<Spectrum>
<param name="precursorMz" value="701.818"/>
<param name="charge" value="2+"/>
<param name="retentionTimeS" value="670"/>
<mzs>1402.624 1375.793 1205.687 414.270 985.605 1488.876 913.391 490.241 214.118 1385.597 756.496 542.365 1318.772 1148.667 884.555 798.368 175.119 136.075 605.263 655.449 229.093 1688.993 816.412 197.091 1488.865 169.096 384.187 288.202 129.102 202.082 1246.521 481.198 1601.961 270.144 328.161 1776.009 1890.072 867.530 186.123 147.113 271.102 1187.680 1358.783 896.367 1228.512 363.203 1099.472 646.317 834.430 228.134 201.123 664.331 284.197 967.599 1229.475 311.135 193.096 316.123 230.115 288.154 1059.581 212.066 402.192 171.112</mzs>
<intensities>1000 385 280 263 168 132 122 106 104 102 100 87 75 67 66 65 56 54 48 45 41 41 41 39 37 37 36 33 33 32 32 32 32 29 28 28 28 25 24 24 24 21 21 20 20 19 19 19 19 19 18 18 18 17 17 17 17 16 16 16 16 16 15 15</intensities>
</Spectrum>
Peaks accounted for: y1 at 175.119, y3 at 490.241, y4 at 605.263, y9 at 1246.521, b6 at 798.368, b7 at 913.391, b8 at 1099.472, b9 at 1228.512, b7-NH3 at 896.367, p at 1402.624
What it could be:
1. RGPWWDDWER - strong
Intensity explained: 34% | Bond coverage: 5 of 9 | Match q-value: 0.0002 | Order not shown by the fragments: G2-D6

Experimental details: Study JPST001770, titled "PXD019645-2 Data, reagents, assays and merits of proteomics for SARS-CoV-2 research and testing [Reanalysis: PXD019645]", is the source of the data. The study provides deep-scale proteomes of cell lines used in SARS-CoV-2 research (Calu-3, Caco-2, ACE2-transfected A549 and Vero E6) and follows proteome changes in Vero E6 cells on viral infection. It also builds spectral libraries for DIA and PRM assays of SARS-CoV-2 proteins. Proteins were proteolysed with trypsin. Instrument | Orbitrap Fusion Lumos.